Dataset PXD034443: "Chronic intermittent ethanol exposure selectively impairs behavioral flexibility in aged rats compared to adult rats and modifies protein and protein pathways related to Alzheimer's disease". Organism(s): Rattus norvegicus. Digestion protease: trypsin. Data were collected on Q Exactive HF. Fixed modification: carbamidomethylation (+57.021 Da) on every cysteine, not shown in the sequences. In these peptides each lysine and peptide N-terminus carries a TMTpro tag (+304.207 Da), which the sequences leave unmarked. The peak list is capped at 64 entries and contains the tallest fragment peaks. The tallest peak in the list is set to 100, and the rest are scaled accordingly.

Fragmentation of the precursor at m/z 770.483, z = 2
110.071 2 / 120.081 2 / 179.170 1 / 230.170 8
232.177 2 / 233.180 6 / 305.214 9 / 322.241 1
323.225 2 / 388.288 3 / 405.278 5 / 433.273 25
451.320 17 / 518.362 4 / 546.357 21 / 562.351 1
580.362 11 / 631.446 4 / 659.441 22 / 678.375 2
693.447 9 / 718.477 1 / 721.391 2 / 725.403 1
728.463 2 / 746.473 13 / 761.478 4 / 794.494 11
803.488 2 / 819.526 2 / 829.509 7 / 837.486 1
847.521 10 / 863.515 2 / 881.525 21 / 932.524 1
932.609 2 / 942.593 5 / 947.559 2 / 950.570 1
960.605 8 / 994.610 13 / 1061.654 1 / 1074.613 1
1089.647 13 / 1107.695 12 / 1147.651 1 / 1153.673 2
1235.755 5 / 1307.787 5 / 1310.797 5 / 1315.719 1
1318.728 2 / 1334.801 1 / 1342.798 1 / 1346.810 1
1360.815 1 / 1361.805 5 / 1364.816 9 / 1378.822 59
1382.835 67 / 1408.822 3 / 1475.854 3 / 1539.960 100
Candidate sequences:
- QLLSTLEK	high
Formula: C57[13C]14H124N12[15N]4O20
Monoisotopic mass: 1538.9529 Da
Share of listed intensity explained: 62%
Bonds covered: 7 of 7
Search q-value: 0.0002
Protein: Myosin heavy chain 14 (Myh14, A0A8I6A9A3)
Stretches of unproven order: none
Labelled peaks: 305.214 -> tag ion; 405.278 -> a1; 433.273 -> b1; 451.320 -> y1; 518.362 -> a2; 546.357 -> b2; 562.351 -> y2-H2O; 580.362 -> y2; 631.446 -> a3; 659.441 -> b3; 693.447 -> y3; 718.477 -> a4; 728.463 -> b4-H2O; 746.473 -> b4; 761.478 -> precursor-H2O++; 794.494 -> y4; 819.526 -> a5; 829.509 -> b5-H2O; 847.521 -> b5; 863.515 -> y5-H2O; 881.525 -> y5; 932.609 -> a6; 942.593 -> b6-H2O; 960.605 -> b6; 994.610 -> y6; 1061.654 -> a7; 1089.647 -> b7; 1107.695 -> y7; 1539.960 -> precursor